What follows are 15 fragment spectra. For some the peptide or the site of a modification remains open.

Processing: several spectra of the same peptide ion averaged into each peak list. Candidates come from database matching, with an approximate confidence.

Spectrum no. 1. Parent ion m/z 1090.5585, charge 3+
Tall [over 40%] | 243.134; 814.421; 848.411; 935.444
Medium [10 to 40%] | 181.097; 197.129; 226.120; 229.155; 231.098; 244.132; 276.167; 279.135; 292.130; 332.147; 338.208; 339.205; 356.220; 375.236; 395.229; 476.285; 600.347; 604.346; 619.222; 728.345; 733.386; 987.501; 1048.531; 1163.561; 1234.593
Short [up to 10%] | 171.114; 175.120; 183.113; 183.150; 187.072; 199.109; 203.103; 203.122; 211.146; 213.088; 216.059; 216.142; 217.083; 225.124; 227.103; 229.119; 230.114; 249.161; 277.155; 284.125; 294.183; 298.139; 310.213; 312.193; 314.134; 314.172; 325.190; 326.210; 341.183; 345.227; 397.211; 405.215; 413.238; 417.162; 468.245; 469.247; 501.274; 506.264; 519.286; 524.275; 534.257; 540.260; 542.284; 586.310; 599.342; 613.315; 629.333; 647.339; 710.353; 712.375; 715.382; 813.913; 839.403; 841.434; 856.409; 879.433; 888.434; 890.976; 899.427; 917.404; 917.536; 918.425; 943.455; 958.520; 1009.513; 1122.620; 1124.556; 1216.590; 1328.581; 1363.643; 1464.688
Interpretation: YPKAM[+15.9949]LKELIYQPTLTEADLSDEQTVTR [0.90] or YP[+15.9949]KAMLKELIYQPTLTEADLSDEQTVTR [0.05]
These differ only in where the modification sits.
Assigned peaks for the leading candidate: 935.444 = y8; 848.411 = y7; 733.386 = y6; 1163.561 = y10; 276.167 = y2; 356.220 = internal ELI; 476.285 = y4; 1048.531 = y9; 604.346 = y5; 1234.593 = y11; 338.208 = internal ELI-H2O; 375.236 = y3; 175.120 = y1; 405.215 = internal IYQ; 613.315 = internal PTLTEA; 542.284 = internal PTLTE; 1363.643 = y12; 879.433 = y16-H2O^2; 294.183 = internal PTL-H2O; 715.382 = y6-H2O; 413.238 = internal PTLT; 417.162 = internal TEAD; 918.425 = y8-NH3; 1464.688 = y13; 312.193 = internal PTL; 519.286 = internal ELIY; 1216.590 = y11-H2O; 888.434 = y16^2; 943.455 = y17-H2O^2

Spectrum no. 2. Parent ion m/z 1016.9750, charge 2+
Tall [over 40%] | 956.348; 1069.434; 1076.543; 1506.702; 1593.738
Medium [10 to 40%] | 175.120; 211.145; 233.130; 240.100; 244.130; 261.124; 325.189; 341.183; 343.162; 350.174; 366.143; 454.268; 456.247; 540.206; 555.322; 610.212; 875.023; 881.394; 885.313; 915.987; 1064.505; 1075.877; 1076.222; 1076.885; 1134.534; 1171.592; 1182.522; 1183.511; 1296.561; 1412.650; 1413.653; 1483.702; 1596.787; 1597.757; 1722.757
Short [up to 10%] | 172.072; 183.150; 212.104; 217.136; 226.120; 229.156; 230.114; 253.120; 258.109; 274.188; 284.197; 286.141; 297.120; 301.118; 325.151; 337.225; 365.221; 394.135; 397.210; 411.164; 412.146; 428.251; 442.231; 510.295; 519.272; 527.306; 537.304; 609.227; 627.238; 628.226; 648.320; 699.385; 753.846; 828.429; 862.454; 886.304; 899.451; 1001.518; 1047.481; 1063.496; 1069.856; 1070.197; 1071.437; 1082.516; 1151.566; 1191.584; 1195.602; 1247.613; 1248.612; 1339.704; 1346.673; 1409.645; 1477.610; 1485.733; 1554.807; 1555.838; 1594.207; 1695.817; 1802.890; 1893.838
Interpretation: EQGNESPLNIIACENM[+15.9949]VR [0.85]
Assigned peaks: 240.100 = b2-H2O; 540.206 = b5-H2O; 175.120 = y1; 411.164 = b4-H2O; 627.238 = b6-H2O; 628.226 = b6-NH3; 274.188 = y2; 297.120 = b3-H2O; 412.146 = b4-NH3; 230.114 = a2; 258.109 = b2; 1195.602 = b11; 1082.516 = b10

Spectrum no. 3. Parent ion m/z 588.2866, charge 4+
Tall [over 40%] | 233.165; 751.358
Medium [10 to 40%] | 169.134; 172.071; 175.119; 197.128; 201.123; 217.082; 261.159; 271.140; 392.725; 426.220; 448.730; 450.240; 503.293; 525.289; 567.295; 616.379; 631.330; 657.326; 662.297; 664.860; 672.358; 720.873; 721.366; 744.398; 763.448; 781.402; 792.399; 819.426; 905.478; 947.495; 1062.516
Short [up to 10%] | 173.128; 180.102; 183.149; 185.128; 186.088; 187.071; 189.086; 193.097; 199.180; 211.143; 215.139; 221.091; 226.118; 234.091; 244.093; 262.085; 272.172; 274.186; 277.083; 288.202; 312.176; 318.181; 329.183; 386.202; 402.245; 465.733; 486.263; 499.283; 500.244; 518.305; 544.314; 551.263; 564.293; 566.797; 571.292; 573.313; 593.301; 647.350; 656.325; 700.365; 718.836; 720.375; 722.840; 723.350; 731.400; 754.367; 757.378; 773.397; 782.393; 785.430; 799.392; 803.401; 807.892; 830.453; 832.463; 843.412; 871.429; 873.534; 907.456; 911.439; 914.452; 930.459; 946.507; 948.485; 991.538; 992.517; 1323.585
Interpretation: AASEAVKDAALSC[+71.0371]DQFFVNHR [0.99]
Assigned peaks: 175.119 = y1; 672.358 = y5; 819.426 = y6; 525.289 = y4; 426.220 = y3; 662.297 = y10^2; 947.495 = y7; 1062.516 = y8; 448.730 = b10-H2O^2; 948.485 = y7+i; 911.439 = y15^2; 930.459 = y7-NH3; 329.183 = b7^2; 312.176 = y2; 465.733 = y7-NH3^2; 754.367 = y12^2; 718.836 = y11^2; 1323.585 = y10; 914.452 = b10; 843.412 = b9; 386.202 = internal KDAA

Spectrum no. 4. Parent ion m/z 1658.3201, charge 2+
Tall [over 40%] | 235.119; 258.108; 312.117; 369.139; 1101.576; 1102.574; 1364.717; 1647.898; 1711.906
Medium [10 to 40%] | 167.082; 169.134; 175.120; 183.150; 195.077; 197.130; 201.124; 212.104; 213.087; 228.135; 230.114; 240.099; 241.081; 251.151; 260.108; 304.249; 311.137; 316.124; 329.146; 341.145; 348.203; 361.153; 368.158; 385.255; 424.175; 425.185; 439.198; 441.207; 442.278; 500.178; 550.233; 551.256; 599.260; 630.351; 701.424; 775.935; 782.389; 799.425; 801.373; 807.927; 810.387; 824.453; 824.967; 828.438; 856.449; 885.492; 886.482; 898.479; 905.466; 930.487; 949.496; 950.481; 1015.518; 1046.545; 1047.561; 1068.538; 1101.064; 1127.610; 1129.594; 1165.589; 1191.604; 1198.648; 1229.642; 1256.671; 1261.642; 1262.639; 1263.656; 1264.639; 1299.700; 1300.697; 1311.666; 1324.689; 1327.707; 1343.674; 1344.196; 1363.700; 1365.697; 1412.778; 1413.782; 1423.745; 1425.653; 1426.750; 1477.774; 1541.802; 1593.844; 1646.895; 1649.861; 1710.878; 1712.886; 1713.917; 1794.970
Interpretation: QEAGM[+15.9949]VFQQFYLFPHLTALENVM[+15.9949]FGPLR [0.65] or QEAGMVFQQFYLFPH[+15.9949]LTALENVM[+15.9949]FGPLR [0.20] or QEAGMVFQQFYLFP[+15.9949]HLTALENVM[+15.9949]FGPLR [0.05]
These differ only in where the modification sits.
Assigned peaks for the leading candidate: 369.139 = b4-NH3; 1647.898 = y15-CH4SO+i; 258.108 = b2; 1711.906 = y15+i; 312.117 = b3-NH3; 1364.717 = y12+i; 1646.895 = y15-CH4SO; 230.114 = a2; 175.120 = y1; 1712.886 = y15+2i; 1300.697 = y12-CH4SO+i; 240.099 = b2-H2O; 1710.878 = y15; 1127.610 = y10-CH4SO; 1299.700 = y12-CH4SO; 1363.700 = y12; 311.137 = b3-H2O; 329.146 = b3; 1365.697 = y12+2i; 1198.648 = y11-CH4SO; 368.158 = b4-H2O; 1263.656 = y11+i; 1713.917 = y15+3i; 1262.639 = y11; 439.198 = internal QFY; 1413.782 = y13-CH4SO+i; 885.492 = y8-CH4SO; 241.081 = b2-NH3; 348.203 = internal PHL; 442.278 = y4; 1191.604 = y10; 1264.639 = y11+2i; 949.496 = y8; 361.153 = internal NVM[+15.9949]; 385.255 = y3; 886.482 = y8-CH4SO+i; 551.256 = internal FQQF; 1412.778 = y13-CH4SO

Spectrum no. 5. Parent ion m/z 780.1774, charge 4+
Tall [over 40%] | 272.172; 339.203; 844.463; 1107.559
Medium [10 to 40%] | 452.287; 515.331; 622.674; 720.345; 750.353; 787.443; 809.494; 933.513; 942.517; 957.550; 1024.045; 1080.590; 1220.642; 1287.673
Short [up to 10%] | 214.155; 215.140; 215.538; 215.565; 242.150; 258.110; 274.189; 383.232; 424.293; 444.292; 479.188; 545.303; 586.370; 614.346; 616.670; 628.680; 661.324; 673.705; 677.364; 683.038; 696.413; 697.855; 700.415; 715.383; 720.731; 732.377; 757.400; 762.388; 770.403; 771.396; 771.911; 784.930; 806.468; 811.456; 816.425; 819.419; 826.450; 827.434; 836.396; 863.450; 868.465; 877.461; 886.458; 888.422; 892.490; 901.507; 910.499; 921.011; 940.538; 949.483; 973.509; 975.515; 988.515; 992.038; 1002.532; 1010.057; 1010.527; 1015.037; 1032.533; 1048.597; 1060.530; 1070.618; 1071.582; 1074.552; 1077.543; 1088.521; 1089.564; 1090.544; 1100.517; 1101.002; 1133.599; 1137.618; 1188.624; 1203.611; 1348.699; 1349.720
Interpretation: IPAHM[+15.9949]IIIASHR[+0.9840]PDITTYLLGSNAAAVVR [0.80] or IPAH[+15.9949]MIIIASHR[+0.9840]PDITTYLLGSNAAAVVR [0.05]
These differ only in where the modification sits.
Assigned peaks for the leading candidate: 844.463 = y9; 957.550 = y10; 515.331 = y5; 787.443 = y8; 586.370 = y6; 444.292 = y4; 827.434 = y9-NH3; 700.415 = y7; 826.450 = y9-H2O; 940.538 = y10-NH3; 1137.618 = b20^2; 770.403 = y8-NH3; 1070.618 = y11; 274.189 = y2; 868.465 = b24^3; 1071.582 = y20^2; 892.490 = b16^2

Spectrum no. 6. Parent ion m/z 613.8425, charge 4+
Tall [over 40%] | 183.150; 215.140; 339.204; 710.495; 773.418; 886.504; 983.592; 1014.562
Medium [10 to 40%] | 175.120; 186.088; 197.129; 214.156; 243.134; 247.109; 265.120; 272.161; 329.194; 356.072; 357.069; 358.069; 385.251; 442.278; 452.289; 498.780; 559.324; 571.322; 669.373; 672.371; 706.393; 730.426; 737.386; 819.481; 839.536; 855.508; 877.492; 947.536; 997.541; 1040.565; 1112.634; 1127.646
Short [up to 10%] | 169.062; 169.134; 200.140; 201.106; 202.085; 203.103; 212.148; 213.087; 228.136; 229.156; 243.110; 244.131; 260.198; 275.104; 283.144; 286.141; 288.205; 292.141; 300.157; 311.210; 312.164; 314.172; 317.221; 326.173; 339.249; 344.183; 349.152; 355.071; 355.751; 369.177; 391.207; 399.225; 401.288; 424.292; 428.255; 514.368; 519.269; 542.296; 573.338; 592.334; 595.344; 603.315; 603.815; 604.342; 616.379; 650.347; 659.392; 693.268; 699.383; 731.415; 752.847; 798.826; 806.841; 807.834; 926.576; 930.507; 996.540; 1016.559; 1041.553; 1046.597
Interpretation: MPAVGVVTVKTEP[+15.9949]LQITTELPGR [0.45] or M[+15.9949]PAVGVVTVKTEPLQITTELPGR [0.45] or MP[+15.9949]AVGVVTVKTEPLQITTELPGR [0.05]
These differ only in where the modification sits.
Assigned peaks for the leading candidate: 773.418 = y7; 886.504 = y8; 1014.562 = y9; 672.371 = y6; 329.194 = y3; 442.278 = y4; 498.780 = y9-H2O^2; 175.120 = y1; 1127.646 = y10; 997.541 = y9-NH3; 571.322 = y5; 1112.634 = y21^2; 228.136 = internal AVG; 326.173 = internal TEL-H2O; 344.183 = internal TEL; 201.106 = a2

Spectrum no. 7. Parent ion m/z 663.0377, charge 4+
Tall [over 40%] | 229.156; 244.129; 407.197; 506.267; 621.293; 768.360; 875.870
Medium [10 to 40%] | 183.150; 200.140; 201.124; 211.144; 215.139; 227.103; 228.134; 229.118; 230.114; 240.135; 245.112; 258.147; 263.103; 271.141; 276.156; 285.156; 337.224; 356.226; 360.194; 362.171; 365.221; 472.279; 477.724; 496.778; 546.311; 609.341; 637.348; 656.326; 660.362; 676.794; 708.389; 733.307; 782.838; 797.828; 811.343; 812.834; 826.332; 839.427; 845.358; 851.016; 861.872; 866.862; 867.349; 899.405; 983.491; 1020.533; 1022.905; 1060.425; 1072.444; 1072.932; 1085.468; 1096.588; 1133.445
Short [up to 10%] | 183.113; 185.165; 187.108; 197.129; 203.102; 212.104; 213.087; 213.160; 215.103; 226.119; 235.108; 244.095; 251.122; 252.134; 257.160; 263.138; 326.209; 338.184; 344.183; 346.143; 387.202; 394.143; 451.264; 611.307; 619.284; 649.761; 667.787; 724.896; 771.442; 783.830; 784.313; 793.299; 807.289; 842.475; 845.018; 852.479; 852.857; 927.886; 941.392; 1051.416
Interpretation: VGNLFSADLFYSPDGEMFDVMEK + a potassium ion in place of a proton (+37.956 Da) (site open) [0.90]
Assigned peaks: 768.360 = y6; 621.293 = y5; 407.197 = y3; 506.267 = y4; 276.156 = y2; 271.141 = b3; 899.405 = y7; 258.147 = y2-H2O; 362.171 = internal FDV; 285.156 = internal GNL; 1085.468 = y9; 1051.416 = y18-NH3^2; 394.143 = internal MFD; 346.143 = internal DVM

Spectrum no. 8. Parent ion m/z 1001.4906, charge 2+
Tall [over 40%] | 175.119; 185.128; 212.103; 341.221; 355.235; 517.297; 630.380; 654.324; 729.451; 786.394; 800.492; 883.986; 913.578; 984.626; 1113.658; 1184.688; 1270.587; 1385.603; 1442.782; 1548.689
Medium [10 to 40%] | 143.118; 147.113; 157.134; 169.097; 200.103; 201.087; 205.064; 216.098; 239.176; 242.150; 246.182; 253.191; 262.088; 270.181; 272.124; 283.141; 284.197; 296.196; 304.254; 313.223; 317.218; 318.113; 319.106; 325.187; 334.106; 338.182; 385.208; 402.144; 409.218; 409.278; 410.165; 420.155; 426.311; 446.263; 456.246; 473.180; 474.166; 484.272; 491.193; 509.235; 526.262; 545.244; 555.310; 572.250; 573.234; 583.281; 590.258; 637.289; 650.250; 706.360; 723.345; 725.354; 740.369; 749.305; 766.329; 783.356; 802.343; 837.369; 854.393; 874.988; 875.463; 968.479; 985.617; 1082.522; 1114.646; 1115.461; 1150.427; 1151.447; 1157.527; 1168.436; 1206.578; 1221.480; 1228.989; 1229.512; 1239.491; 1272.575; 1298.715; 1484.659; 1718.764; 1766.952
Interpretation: LAVGLYDGMNLDWL[+31.9898]AYR [0.99]
Assigned peaks: 1385.603 = y11; 1270.587 = y10; 185.128 = b2; 1548.689 = y12; 341.221 = b4; 175.119 = y1; 284.197 = b3; 1082.522 = y8; 740.369 = y5; 157.134 = a2; 409.218 = y3; 270.181 = internal VGL; 313.223 = a4; 723.345 = y5-NH3; 338.182 = y2; 1718.764 = y14; 968.479 = y7; 766.329 = y12-NH3^2

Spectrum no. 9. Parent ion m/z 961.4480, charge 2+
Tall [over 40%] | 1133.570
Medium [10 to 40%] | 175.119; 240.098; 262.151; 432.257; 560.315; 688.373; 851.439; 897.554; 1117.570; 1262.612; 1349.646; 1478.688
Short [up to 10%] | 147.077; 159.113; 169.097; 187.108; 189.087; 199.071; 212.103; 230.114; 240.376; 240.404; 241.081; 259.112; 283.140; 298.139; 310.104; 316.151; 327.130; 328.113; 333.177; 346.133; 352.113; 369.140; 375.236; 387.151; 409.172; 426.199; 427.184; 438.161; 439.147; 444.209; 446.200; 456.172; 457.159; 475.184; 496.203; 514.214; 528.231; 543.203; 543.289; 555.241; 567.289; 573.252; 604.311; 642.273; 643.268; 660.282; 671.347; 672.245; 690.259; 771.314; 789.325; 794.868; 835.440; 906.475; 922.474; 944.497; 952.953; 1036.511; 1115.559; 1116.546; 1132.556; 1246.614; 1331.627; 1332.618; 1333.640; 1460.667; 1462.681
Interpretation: VSEQESEPNAF[+15.9949]QQGISR [0.99]
Assigned peaks: 1133.570 = y10; 1349.646 = y12; 688.373 = y6; 262.151 = y2; 432.257 = y4; 851.439 = y7; 560.315 = y5; 175.119 = y1; 1262.612 = y11; 1478.688 = y13; 298.139 = b3-H2O; 573.252 = b5; 922.474 = y8; 444.209 = b4; 1116.546 = y10-NH3; 771.314 = b7-H2O; 187.108 = b2; 567.289 = y10^2; 369.140 = internal EQE-H2O; 789.325 = b7; 316.151 = b3; 1036.511 = y9; 642.273 = b6-H2O; 555.241 = b5-H2O; 671.347 = y6-NH3; 169.097 = b2-H2O; 446.200 = internal PNAF[+15.9949]; 387.151 = internal EQE; 1115.559 = y10-H2O; 427.184 = b4-NH3; 212.103 = internal PN; 1332.618 = y12-NH3; 660.282 = b6; 1460.667 = y13-H2O; 283.140 = internal PNA; 426.199 = b4-H2O; 794.868 = y14-H2O^2; 159.113 = a2; 375.236 = y3; 1331.627 = y12-H2O; 643.268 = b6-H2O+i; 543.289 = y5-NH3

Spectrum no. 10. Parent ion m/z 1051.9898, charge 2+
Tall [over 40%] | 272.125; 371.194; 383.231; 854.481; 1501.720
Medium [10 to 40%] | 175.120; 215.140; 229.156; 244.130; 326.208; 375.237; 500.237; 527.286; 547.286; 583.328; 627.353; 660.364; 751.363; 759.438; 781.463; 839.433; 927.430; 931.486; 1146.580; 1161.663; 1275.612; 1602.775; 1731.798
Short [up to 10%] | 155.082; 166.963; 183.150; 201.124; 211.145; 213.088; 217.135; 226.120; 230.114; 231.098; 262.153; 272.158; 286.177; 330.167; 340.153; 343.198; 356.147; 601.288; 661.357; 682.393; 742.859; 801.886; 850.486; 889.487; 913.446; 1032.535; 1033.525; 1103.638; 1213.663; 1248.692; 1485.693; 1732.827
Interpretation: VE[+43.9898]VETPEENTGDVIGDLSR [0.80] or VEVE[+43.9898]TPEENTGDVIGDLSR [0.20]
These differ only in where the modification sits.
Assigned peaks for the leading candidate: 1501.720 = y14; 272.125 = internal GDV; 547.286 = y5; 1602.775 = y15; 375.237 = y3; 751.363 = y14^2; 1146.580 = y11; 660.364 = y6; 759.438 = y7; 175.120 = y1; 1731.798 = y16; 931.486 = y9; 1275.612 = y12; 330.167 = internal VET; 1032.535 = y10; 1732.827 = y16+i; 262.153 = y2; 1033.525 = y10+i; 801.886 = y15^2; 661.357 = y6+i; 356.147 = internal PEE

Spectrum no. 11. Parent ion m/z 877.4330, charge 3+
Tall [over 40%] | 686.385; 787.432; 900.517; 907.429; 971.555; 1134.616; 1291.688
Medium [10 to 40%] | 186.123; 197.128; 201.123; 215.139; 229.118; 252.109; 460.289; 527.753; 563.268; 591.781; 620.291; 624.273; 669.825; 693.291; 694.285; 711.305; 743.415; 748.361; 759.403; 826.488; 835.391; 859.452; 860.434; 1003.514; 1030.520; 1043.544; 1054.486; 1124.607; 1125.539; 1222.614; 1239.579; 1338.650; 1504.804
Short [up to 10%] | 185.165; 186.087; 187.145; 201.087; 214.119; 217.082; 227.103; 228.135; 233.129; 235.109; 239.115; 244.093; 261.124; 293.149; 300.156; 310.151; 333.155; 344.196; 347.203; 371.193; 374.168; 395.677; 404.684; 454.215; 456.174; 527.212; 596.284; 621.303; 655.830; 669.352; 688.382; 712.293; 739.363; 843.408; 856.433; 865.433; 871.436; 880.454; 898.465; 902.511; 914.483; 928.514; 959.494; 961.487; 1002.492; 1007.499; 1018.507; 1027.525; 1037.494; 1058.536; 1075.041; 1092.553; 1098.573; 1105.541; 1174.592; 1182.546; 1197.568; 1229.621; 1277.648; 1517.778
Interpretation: NHDTGVSPVFAGGVEY[+28.9902]AITPEIATR [0.99]
Assigned peaks: 686.385 = y6; 787.432 = y7; 971.555 = y9; 900.517 = y8; 907.429 = b9; 620.291 = b13^2; 624.273 = b6; 1239.579 = b13; 711.305 = b7; 1338.650 = b14; 693.291 = b7-H2O; 1125.539 = b11; 591.781 = b12^2; 201.123 = internal VE-CO; 215.139 = internal IT; 527.753 = b10^2; 563.268 = b11^2; 197.128 = internal PV; 1054.486 = b10; 669.825 = b14^2; 460.289 = y4; 252.109 = b2; 694.285 = b7-NH3; 229.118 = internal VE; 1182.546 = b12; 347.203 = y3; 187.145 = internal IT-CO; 404.684 = b8^2; 669.352 = y6-NH3; 596.284 = a6; 344.196 = internal PVF; 217.082 = internal DT; 454.215 = b9^2; 227.103 = internal PE; 214.119 = internal GGV; 395.677 = b8-H2O^2; 871.436 = parent-H2O^3; 186.087 = internal AGG; 333.155 = internal FAGG

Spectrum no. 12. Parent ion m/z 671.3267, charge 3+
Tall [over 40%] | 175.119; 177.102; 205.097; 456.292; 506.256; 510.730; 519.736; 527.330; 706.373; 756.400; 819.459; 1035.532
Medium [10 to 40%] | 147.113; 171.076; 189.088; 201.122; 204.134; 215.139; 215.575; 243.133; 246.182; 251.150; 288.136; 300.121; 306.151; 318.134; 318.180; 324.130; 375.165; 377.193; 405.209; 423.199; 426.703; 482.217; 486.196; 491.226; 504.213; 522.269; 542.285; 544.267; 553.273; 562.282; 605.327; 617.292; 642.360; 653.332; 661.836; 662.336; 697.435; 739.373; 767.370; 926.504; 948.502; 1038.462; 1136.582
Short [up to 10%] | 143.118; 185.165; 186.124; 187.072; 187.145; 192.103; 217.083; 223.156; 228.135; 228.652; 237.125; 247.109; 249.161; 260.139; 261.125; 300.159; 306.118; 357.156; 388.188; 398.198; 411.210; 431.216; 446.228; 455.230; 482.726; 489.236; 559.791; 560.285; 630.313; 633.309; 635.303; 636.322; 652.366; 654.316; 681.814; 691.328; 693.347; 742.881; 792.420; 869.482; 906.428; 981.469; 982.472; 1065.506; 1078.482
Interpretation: EGHVVGFM[+57.0215]GDGINDAPALR [0.80] or EGHVVGFMGD[+57.0215]GINDAPALR [0.15]
These differ only in where the modification sits.
Assigned peaks for the leading candidate: 756.400 = y7; 527.330 = y5; 456.292 = y4; 175.119 = y1; 642.360 = y6; 324.130 = b3; 926.504 = y9; 423.199 = b4; 739.373 = y7-NH3; 522.269 = b5; 306.118 = b3-H2O; 187.072 = b2; 228.652 = y4^2; 869.482 = y8; 635.303 = y12-NH3^2

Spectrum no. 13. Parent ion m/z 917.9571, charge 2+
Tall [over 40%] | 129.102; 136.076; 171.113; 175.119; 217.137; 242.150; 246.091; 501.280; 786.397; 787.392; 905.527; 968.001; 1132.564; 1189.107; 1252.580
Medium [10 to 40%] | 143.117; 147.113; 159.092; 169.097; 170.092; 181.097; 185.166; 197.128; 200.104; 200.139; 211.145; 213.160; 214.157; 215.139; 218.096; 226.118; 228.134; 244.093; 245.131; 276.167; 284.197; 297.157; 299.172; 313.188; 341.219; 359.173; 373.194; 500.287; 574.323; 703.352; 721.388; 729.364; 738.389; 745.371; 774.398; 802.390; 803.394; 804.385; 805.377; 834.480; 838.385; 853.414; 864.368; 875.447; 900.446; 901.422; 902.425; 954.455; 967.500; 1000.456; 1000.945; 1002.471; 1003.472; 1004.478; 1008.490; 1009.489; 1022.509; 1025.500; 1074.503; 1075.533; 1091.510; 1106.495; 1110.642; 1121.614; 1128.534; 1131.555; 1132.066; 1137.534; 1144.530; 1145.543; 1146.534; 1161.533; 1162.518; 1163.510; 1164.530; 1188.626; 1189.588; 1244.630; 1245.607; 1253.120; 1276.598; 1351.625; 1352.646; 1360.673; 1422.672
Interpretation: GLLQ[+0.9840]AVDDFTAEAQLDK [0.99]
Assigned peaks: 129.102 = y1-H2O; 171.113 = b2; 1132.564 = b11; 1252.580 = y11; 1422.672 = y13; 143.117 = a2; 1351.625 = y12; 574.323 = y5; 875.447 = y8; 147.113 = y1; 1352.646 = y12+i; 703.352 = y6; 284.197 = b3; 774.398 = y7; 1004.478 = y9-H2O; 1022.509 = y9; 1137.534 = y10

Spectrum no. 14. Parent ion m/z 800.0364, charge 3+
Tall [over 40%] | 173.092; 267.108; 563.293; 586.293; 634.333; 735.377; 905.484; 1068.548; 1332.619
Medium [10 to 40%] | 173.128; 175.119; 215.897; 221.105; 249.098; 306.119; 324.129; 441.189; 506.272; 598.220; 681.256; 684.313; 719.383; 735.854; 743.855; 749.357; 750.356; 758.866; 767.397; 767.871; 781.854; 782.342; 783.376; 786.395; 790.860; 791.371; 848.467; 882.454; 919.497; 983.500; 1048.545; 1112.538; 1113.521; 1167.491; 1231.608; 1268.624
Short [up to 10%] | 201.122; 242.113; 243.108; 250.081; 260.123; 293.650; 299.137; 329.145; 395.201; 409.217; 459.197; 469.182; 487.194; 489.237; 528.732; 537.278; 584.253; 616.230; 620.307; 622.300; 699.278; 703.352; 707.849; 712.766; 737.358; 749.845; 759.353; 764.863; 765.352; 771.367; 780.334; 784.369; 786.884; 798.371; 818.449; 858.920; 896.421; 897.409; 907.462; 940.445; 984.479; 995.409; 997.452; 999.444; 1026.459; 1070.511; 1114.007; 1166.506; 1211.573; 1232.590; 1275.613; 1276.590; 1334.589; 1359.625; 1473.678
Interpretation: TASSGDYN[+0.9840]KNQYYGITAGPAYR [0.50] or TASSGDYNKNQ[+0.9840]YYGITAGPAYR [0.35] or TASSGDYNKN[+0.9840]QYYGITAGPAYR [0.15]
These differ only in where the modification sits.
Assigned peaks for the leading candidate: 735.377 = y7; 905.484 = y9; 563.293 = y5; 634.333 = y6; 173.092 = b2; 1068.548 = y10; 175.119 = y1; 1113.521 = y20^2; 506.272 = y4; 848.467 = y8; 1231.608 = y11; 1167.491 = b11; 1114.007 = y20^2+i; 1473.678 = y13; 260.123 = b3; 409.217 = y3; 489.237 = y4-NH3; 940.445 = y16^2; 584.253 = b11^2; 1026.459 = y18^2; 737.358 = y13^2; 242.113 = b3-H2O; 858.920 = y15^2; 329.145 = b4-H2O

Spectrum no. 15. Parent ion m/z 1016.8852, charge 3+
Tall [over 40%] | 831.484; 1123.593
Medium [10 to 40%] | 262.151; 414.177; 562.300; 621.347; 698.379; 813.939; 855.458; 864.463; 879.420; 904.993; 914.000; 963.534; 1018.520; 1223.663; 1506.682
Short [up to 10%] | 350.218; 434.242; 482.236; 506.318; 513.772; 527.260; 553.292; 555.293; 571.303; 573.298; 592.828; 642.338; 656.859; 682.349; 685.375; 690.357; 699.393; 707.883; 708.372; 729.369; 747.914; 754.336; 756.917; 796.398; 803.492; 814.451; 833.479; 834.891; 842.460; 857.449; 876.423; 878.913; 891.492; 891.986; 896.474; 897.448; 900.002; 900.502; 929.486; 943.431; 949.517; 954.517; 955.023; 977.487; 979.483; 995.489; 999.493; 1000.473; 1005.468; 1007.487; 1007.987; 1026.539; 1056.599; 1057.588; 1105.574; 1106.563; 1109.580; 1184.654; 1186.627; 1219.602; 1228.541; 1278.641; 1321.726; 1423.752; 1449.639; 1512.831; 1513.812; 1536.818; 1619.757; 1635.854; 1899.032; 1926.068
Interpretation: LVHRDPLPGAQQTVNTVVPPSLSAHC[+71.0371]LK [0.99]
Assigned peaks: 1123.593 = y10; 831.484 = b7; 562.300 = y10^2; 855.458 = b16-H2O^2; 963.534 = b18^2; 904.993 = b17-H2O^2; 864.463 = b16^2; 914.000 = b17^2; 698.379 = b13-H2O^2; 621.347 = b5; 813.939 = b15^2; 1026.539 = y9; 747.914 = b14-H2O^2; 1109.580 = y21^2; 814.451 = b7-NH3; 1536.818 = y14; 842.460 = y7; 756.917 = b14^2; 1321.726 = y12; 1926.068 = b18; 1056.599 = b10; 656.859 = b12^2; 1184.654 = b11; 955.023 = b18-NH3^2; 803.492 = a7; 571.303 = y4; 929.486 = y8; 1512.831 = b14; 1105.574 = y10-H2O; 592.828 = b11^2; 729.369 = y6; 642.338 = y5; 482.236 = internal PGAQQ; 513.772 = y9^2; 1513.812 = b14+i; 954.517 = b18-H2O^2; 350.218 = b3; 506.318 = b4; 1057.588 = b10+i; 1106.563 = y10-NH3; 553.292 = y10-H2O^2; 434.242 = y3

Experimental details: The sample was taken from Escherichia coli. The spectra were recorded with HCD fragmentation.